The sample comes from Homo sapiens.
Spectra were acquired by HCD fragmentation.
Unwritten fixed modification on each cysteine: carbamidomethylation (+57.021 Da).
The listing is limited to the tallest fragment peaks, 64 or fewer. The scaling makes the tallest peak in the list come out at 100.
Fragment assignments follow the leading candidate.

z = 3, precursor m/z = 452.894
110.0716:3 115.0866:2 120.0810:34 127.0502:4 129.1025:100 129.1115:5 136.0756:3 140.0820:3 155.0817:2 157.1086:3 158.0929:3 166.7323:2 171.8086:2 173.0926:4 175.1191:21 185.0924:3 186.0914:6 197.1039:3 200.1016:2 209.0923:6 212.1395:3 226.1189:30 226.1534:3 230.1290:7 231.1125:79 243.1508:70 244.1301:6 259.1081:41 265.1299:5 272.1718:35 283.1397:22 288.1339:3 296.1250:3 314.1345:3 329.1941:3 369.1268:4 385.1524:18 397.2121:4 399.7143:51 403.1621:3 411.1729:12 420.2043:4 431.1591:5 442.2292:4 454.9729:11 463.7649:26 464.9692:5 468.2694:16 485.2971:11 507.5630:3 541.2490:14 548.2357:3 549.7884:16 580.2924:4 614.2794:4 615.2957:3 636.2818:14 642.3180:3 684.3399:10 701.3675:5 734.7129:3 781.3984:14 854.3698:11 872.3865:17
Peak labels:
157.1086 → y(1)-H2O
158.0929 → y(1)-NH3
175.1191 → y(1)
185.0924 → internal PS
231.1125 → a(2)
243.1508 → y(4)^2
244.1301 → internal DK
259.1081 → b(2)
272.1718 → y(2)
288.1339 → a(3)
296.1250 → internal PSE-H2O
314.1345 → internal PSE
399.7143 → y(7)^2
403.1621 → a(4)
431.1591 → b(4)
442.2292 → internal KPSE
463.7649 → y(8)^2
468.2694 → y(4)-NH3
485.2971 → y(4)
549.7884 → y(10)^2
684.3399 → y(6)-NH3
701.3675 → y(6)
781.3984 → y(7)-NH3
854.3698 → b(8)-H2O
872.3865 → b(8)
Ranked matches: {"[+43.0058]-QSGDKPSEGRPR": "near certain"}
PTMs: carbamylation on the N-terminus
Monoisotopic mass: 1355.6542 Da
Taxon: Homo sapiens
Measured neutral mass: 1355.660 Da
Order not fixed by the main ion series: Q1-S2, G3-D4, S7-E8, G9-R10